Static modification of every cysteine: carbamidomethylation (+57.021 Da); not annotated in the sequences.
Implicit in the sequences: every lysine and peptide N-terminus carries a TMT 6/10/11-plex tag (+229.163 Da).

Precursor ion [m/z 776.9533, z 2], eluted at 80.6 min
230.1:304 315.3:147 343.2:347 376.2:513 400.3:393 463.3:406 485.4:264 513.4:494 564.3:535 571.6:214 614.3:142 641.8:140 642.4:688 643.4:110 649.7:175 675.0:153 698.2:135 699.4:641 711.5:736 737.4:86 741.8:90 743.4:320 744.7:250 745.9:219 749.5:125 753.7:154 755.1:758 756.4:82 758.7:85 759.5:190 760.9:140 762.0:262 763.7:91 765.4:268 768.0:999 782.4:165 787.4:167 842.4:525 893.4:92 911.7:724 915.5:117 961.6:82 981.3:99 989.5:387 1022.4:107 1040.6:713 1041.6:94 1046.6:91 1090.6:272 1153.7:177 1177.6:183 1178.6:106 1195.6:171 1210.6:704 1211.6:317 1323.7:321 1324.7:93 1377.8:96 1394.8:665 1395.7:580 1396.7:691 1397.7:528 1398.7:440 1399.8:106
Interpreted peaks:
m/z 768.0: precursor-18^2
m/z 711.5: y4
m/z 1040.6: y7
m/z 1210.6: y9
m/z 642.4: b4
m/z 564.3: y3
m/z 842.4: b6
m/z 376.2: y1
m/z 513.4: b3
m/z 463.3: y2
m/z 400.3: b2
m/z 989.5: b7
m/z 343.2: b1
m/z 1211.6: y9 iso1
m/z 1090.6: b8
m/z 485.4: a3
m/z 1177.6: b9
m/z 1153.7: y8
m/z 782.4: y5
m/z 315.3: a1
m/z 614.3: a4
m/z 643.4: b4 iso1
m/z 1178.6: b9 iso1
m/z 1041.6: y7 iso1
Peptide call: LGIEEAFTSK (prob. 99%)
Monoisotopic mass: 1551.8914 Da
Precursor error: +0.4 ppm
Share of listed intensity explained: 48%
Bonds covered: 9 of 9
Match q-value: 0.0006
Neutral mass: 1551.892 Da
Peptide ends: one end was not made by the enzyme
Order taken from the database: none

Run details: The sample comes from Homo sapiens. Experimental condition: material: bronchoalveolar lavage fluid supernatant; mixed groups: active TB pretreatment and end of treatment in one TMT set; extract: albumin and IgG depleted, C18 StageTip fractionated peptides; fraction: fraction 5. Digested with trypsin. Instrument: Orbitrap Fusion Lumos, CID. Low-resolution MS/MS; allow 0.5 m/z on fragment masses.